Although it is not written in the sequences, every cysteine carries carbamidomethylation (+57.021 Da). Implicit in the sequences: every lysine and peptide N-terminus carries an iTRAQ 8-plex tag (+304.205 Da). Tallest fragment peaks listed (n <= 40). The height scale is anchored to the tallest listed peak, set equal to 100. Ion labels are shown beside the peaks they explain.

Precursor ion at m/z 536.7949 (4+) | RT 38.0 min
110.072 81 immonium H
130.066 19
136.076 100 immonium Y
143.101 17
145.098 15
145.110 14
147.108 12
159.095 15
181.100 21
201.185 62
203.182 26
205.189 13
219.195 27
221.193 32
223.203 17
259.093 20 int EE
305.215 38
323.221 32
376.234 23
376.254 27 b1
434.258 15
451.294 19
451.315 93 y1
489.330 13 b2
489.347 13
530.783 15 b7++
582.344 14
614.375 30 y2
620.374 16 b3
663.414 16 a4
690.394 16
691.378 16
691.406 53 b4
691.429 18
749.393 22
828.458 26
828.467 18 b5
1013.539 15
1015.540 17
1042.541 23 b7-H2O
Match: AIMAHMTVEEIYK (99%)
PTMs: only the fixed ones
Chemical formula: C82[13C]14H158N22[15N]2O26S2
Precursor mass error: -5.9 ppm
Matched intensity: 47%
Backbone bonds with an ion: 8 of 12
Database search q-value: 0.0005
Protein match: Flotillin (FLOT1, A0ABI8A189)
Location: 110-122
Precursor neutral mass: 2143.150 Da
Stretches of unproven order: M6-T7, V8-I11

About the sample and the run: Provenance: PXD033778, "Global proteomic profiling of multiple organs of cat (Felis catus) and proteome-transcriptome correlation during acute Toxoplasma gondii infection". Organism(s): Felis catus. The peptides result from digestion with trypsin. Acquisition instrument: TripleTOF 5600.